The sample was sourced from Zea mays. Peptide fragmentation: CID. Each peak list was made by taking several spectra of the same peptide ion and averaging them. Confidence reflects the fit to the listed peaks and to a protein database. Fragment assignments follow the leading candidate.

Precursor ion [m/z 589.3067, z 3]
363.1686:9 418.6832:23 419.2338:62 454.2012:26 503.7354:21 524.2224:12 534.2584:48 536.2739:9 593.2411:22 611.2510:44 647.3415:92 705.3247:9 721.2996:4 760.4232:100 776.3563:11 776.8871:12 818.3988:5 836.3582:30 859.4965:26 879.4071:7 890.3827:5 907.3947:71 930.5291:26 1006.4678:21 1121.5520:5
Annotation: 418.6832 [b8++], 419.2338 [y3+], 454.2012 [b9++], 503.7354 [b10++], 524.2224 [b5+], 534.2584 [y4+], 593.2411 [b6-H2O+], 611.2510 [b6+], 647.3415 [y5+], 760.4232 [y6+], 836.3582 [b8+], 859.4965 [y7+], 879.4071 [a9+], 907.3947 [b9+], 930.5291 [y8+], 1006.4678 [b10+]
Interpretation: MSHPASPQAVLIDPFR
Reliability: very strong
Mods: none | Intensity explained: 90% | Bonds covered: 8 of 15 | Residues whose order the peaks leave open: M1-A5, P7-Q8, P14-R16